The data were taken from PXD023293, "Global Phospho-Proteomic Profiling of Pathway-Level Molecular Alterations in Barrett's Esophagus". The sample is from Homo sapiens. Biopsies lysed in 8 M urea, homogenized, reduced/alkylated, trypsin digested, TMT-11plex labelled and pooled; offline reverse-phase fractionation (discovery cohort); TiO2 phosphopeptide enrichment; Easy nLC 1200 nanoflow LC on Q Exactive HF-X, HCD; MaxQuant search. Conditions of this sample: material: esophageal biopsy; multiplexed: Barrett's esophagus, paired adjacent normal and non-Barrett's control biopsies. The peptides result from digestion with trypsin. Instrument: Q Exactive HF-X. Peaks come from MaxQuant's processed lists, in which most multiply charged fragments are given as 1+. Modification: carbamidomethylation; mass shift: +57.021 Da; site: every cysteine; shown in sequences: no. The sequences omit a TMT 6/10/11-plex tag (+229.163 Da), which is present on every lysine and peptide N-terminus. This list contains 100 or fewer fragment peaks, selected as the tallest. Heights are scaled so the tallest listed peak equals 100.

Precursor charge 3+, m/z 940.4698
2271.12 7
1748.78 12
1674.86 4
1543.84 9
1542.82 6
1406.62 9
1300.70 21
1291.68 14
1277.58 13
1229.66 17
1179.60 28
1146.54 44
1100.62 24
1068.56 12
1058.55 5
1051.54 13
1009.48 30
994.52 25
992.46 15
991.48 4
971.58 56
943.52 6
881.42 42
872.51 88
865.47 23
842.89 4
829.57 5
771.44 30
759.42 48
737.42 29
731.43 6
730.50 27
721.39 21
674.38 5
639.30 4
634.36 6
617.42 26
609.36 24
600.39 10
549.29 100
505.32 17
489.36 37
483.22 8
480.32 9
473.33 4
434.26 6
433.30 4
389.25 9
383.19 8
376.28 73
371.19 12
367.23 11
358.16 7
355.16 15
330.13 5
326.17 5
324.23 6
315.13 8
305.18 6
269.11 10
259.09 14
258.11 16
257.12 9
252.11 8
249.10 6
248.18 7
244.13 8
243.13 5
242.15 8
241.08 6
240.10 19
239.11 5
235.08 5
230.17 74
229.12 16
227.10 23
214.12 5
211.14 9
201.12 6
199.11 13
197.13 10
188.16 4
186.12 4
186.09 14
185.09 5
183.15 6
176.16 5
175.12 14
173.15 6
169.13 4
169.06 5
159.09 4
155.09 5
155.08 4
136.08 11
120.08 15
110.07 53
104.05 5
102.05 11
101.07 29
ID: GFDPLLVEEALEMHQCSEEK
ID confidence: 0.99
Mods: only the fixed ones
Molecular formula: C117[13C]8H197N27[15N]2O40S2
Bond coverage: 17 of 19
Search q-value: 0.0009
Observed mass: 2818.388 Da
Residues whose order the peaks leave open: G1-F2, P4-L5
Ions assigned: y1 at 376.28, y2 at 505.32, y3 at 634.36, y4 at 721.39, y5 at 881.42, y6 at 1009.48, y7 at 1146.54, y8 at 1277.58, y8 2+ at 639.30, y9 at 1406.62, y17 at 2271.12, b2 at 434.26, b3 at 549.29, b5 at 759.42, b6 at 872.51, b7 at 971.58, b8 at 1100.62, b9 at 1229.66, b10 at 1300.70, b12 at 1542.82, y6-H2O at 991.48, y6-NH3 at 992.46, a5 at 731.43, PL-CO internal at 183.15, VE-CO internal at 201.12, PL internal at 211.14, VE internal at 229.12, EE-H2O internal at 241.08, LE internal at 243.13, EE internal at 259.09, MH internal at 269.11, PLL internal at 324.23, DPL internal at 326.17, EEA internal at 330.13, VEE internal at 358.16, Q immonium at 101.07, E immonium at 102.05, M immonium at 104.05, H immonium at 110.07, F immonium at 120.08, tag ion at 230.17